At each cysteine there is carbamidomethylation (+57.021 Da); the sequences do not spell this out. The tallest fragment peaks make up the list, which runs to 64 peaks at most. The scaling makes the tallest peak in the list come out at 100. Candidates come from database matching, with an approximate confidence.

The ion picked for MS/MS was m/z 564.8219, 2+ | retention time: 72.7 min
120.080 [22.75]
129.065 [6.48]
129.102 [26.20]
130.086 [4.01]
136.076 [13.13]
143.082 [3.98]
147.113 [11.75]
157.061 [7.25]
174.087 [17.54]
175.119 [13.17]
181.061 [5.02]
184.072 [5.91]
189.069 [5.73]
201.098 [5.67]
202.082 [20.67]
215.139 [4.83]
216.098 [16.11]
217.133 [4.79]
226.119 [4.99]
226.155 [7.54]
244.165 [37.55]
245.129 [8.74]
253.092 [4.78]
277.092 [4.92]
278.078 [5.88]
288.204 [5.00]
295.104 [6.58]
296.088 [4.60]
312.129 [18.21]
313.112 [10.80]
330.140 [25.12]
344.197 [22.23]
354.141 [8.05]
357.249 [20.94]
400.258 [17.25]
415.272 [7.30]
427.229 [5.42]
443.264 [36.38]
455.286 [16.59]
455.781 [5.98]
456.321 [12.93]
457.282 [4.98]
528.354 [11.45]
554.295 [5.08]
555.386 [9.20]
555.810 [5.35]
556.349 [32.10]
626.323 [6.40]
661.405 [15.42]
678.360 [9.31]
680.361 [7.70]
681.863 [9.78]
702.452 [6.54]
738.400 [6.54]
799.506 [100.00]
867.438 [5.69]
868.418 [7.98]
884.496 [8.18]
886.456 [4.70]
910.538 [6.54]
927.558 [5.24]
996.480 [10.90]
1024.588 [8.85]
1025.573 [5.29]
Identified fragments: 799.506 is y7; 244.165 is y2; 443.264 is internal PFVV; 556.349 is internal PFVVL; 129.102 is y1-H2O; 330.140 is b3; 120.080 is immonium F; 344.197 is internal PFV; 357.249 is y3; 202.082 is b2; 312.129 is b3-H2O; 174.087 is a2; 400.258 is y7²⁺; 216.098 is internal SQ; 456.321 is y4; 147.113 is y1; 313.112 is b3-NH3; 555.386 is y5; 245.129 is internal PF; 226.155 is y2-H2O; 702.452 is y6; 910.538 is y8-NH3; 184.072 is b2-H2O; 927.558 is y8; 226.119 is internal QP; 217.133 is internal PF-CO; 130.086 is y1-NH3
Likeliest peptide: NSQPFVVLPK 0.99
Modified residues: none
Monoisotopic mass: 1127.6339 Da
Precursor mass error: -4.1 ppm
Cleavages seen: 8 of 9
Protein match: Niban apoptosis regulator 1 (Niban1, G3H9S0)
Observed mass: 1127.629 Da
Order not fixed by the main ion series: N1-S2

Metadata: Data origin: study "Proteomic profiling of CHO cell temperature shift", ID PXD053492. Sample organism: Cricetulus griseus. Recorded for this sample: strain: CHO-K1 (monoclonal antibody producing); material: cells; medium: SFM-II; treatment: 37 °C (no shift). Protease: trypsin. Instrument: Orbitrap Eclipse (fragmentation by HCD).